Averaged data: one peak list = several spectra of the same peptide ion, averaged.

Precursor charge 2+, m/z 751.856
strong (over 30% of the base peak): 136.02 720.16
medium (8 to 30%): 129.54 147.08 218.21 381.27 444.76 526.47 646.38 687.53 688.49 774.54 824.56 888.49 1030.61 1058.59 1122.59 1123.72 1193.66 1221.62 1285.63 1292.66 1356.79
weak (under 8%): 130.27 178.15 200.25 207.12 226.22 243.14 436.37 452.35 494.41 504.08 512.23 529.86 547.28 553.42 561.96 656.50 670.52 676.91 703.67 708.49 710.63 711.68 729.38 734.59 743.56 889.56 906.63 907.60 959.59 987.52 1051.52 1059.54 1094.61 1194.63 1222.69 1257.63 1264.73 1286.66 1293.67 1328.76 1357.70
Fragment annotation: 136.02 (imm(Y)), 147.08 (y1), 200.25 (y2-H2O), 218.21 (y2), 243.14 (a2), 381.27 (y3), 444.76 (b7++), 452.35 (y4), 526.47 (b8++), 547.28 (b4), 646.38 (b5), 729.38 (y6), 774.54 (b6), 888.49 (b7), 889.56 (b7 13C), 1051.52 (b8), 1094.61 (a9), 1122.59 (b9), 1123.72 (b9 13C), 1257.63 (a10), 1285.63 (b10), 1286.66 (b10 13C), 1356.79 (b11), 1357.70 (b11 13C)
Best hit: RNM(+15.99)EVQNYAYAK
Chance of being right: 99%
Formula: C64H99N19O21S | Monoisotopic mass: 1501.6984 Da | Share of listed intensity explained: 44% | Backbone bonds with an ion: 8 of 11 | Residues whose order the peaks leave open: R1-E4

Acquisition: The sample was prepared from Zea mays. Fragmentation mode: HCD. Fragment masses are of low resolution, good to about 0.5 m/z.